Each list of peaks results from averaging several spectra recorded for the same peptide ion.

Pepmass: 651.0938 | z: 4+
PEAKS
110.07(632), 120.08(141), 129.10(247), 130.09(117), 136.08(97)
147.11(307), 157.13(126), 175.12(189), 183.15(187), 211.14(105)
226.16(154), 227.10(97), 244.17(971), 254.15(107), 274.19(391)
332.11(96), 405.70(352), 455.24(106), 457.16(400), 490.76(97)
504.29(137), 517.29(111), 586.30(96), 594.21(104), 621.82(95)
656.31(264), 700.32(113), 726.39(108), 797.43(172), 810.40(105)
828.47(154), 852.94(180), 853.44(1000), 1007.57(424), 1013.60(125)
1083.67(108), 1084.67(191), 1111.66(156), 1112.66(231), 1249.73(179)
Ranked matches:
1. ALHHHVDVASEDALVPLASHLDVR, very likely, 90%
Molecular formula: C114H181N35O35
Calculated monoisotopic mass: 2600.3459 Da
Share of listed intensity explained: 36%
Organism: Escherichia coli
Order not fixed by the main ion series: A1-D7, S10-D12, A13-V15, P16-L17, S19-D22
Fragment ions:
- y(1), 175.12
- y(2), 274.19
- y(6), 726.39
- y(7), 797.43
- y(9), 1007.57
- y(9)(2+), 504.29
- b(7), 810.40
- b(7)(2+), 405.70
- b(8)(2+), 455.24
- b(9)(2+), 490.76
- b(12)(2+), 656.31
- a(2), 157.13
- internal-SED, 332.11
- H immonium, 110.07

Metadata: The sample was sourced from Escherichia coli. The technique used to fragment the peptides was HCD.